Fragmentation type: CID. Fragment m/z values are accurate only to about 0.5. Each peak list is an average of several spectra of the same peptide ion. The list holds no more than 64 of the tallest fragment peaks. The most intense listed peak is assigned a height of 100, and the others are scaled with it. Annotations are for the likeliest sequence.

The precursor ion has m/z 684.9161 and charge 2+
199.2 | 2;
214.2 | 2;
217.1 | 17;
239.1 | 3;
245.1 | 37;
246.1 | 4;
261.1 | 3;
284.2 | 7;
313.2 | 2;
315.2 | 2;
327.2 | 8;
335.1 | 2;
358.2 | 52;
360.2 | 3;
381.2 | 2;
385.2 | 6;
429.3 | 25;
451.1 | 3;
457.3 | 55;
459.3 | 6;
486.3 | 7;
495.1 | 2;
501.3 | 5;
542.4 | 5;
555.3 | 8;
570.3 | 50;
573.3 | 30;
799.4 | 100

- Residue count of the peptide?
  12 residues.

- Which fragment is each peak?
  a2	217.1
b2	245.1
y2	284.2
b3	358.2
y3	385.2
a4	429.3
b4	457.3
y4	486.3
a5	542.4
y5-18	555.3
b5	570.3
y5	573.3
y7	799.4

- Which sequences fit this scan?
  PFLVILISTTHK
Confidence in the match: confident

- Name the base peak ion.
  The annotation at m/z 799.4 is y7, which stands for the last 7 residues (LISTTHK), charge 1+.

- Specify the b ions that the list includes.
  b2, b3, b4 and b5.

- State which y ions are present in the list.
  y2, y3, y4, y5 and y7.

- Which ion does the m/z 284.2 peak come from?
  Ion y2 is the peak at m/z 284.2: the last 2 residues (HK), charge 1+.